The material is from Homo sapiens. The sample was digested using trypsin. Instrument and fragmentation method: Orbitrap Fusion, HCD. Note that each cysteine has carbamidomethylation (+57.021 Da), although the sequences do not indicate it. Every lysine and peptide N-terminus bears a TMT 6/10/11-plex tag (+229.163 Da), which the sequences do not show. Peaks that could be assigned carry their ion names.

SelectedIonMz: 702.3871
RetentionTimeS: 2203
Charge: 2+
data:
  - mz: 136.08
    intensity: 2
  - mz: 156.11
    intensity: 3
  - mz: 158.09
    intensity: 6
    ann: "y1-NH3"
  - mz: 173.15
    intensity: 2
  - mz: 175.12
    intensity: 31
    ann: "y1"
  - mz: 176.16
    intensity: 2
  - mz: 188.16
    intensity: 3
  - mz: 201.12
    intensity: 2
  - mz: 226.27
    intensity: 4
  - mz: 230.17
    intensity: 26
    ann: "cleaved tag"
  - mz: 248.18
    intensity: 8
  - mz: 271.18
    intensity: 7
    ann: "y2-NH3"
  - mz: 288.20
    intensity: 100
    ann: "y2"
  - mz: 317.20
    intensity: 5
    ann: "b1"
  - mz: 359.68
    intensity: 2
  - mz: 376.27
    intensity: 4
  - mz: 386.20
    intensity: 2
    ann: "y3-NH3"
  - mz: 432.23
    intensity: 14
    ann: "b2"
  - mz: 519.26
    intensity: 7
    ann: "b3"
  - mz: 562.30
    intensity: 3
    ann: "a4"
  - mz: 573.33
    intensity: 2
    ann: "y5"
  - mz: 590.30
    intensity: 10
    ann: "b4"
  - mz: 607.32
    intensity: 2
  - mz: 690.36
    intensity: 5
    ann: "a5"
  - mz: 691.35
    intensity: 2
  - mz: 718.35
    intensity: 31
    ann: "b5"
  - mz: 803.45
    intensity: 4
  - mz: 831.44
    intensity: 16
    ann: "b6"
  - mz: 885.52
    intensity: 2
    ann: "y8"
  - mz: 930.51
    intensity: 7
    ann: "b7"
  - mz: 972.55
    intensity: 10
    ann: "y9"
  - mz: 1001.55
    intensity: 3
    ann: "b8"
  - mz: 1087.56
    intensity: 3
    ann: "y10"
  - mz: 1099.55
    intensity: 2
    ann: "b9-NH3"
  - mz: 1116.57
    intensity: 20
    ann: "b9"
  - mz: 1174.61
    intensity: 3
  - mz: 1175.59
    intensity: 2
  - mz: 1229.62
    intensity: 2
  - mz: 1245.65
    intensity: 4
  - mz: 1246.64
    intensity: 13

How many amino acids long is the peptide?
Peptide length = 11 residues.

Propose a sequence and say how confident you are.
SDSAQIVADIR (99%)

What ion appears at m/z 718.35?
Ion: b5. m/z: 718.35. Corresponds to the first 5 residues (SDSAQ), charge 1+.

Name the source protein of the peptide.
DNA-binding protein SMUBP-2 (IGHMBP2, P38935), residues 287 to 297.

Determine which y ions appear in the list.
y1, y2, y5, y8, y9 and y10.

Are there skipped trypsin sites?
None were missed.